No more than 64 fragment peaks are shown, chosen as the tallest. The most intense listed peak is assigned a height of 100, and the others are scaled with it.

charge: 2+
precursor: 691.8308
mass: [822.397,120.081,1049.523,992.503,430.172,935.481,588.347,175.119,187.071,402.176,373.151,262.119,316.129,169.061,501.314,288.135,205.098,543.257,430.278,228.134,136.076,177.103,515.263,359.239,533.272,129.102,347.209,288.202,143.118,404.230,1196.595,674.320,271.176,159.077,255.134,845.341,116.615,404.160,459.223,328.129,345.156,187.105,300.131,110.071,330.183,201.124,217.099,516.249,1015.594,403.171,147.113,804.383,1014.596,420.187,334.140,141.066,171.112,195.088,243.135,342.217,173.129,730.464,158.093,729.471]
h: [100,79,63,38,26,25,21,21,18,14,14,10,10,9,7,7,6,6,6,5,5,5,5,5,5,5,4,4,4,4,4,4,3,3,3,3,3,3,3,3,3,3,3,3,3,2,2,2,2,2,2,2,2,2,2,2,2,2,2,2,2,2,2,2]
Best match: EGFGGLMCSAAAIR
Reliability: near certain
Modified residues: none | Formula: C58H95N17O18S2 | Monoisotopic mass: 1381.6482 Da | Matched intensity: 82% | Bonds covered: 11 of 13 | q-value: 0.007 | Source protein: Laminin subunit beta-3 (LAMB3, Q13751) | Location: 504-517 | Organism: Homo sapiens | Neutral mass: 1381.647 Da | Residues whose order the peaks leave open: E1-G2, M7-C8
What each peak is: y1 at 175.119, y2 at 288.202, y3 at 359.239, y4 at 430.278, y5 at 501.314, y6 at 588.347, y8 at 822.397, y9 at 935.481, y10 at 992.503, y11 at 1049.523, y12 at 1196.595, b2 at 187.071, b3 at 334.140, y1-NH3 at 158.093, y2-NH3 at 271.176, y3-NH3 at 342.217, y8-H2O at 804.383, b2-H2O at 169.061, b3-H2O at 316.129, b4-H2O at 373.151, b5-H2O at 430.172, b6-H2O at 543.257, a2 at 159.077, GL-CO internal at 143.118, GL internal at 171.112, GF-CO internal at 177.103, GF internal at 205.098, GGL internal at 228.134, GFG internal at 262.119, immonium F at 120.081

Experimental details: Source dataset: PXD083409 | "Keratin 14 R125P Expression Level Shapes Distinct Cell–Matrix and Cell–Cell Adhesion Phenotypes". The sample is from Homo sapiens. Conditions of this sample: material: integrin adhesion complexes from keratinocytes; time: 72 h culture; extract: DTBP-crosslinked integrin adhesion complex isolation, in-gel trypsin digestion. Protease: trypsin. The mass spectrometer was Q Exactive HF.